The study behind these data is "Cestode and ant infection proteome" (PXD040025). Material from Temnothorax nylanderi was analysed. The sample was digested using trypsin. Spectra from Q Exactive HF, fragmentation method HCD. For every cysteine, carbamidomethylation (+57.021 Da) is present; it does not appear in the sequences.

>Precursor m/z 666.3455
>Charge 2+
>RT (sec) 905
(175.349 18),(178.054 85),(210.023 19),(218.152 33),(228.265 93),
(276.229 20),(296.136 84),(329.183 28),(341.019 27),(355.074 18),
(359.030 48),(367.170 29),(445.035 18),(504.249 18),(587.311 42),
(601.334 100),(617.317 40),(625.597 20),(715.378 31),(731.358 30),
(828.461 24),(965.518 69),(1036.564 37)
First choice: SAHAHLNPGTQAK - almost certain, 99%
PTMs: none
Elemental formula: C56H90N20O18
Calculated monoisotopic mass: 1330.6742 Da
Error: +1.7 ppm
Explained intensity: 59%
Bond coverage: 7 of 12
Protein: Pheromone-binding protein Gp-9-like (LOC112468415, A0A6J1RL28)
Residues: 107-119
Marked peaks:
- y2, 218.152
- b3, 296.136
- y3-NH3, 329.183
- b4, 367.170
- y11++, 587.311
- y6, 601.334
- b6, 617.317
- y7, 715.378
- b7, 731.358
- y8, 828.461
- y9, 965.518
- y10, 1036.564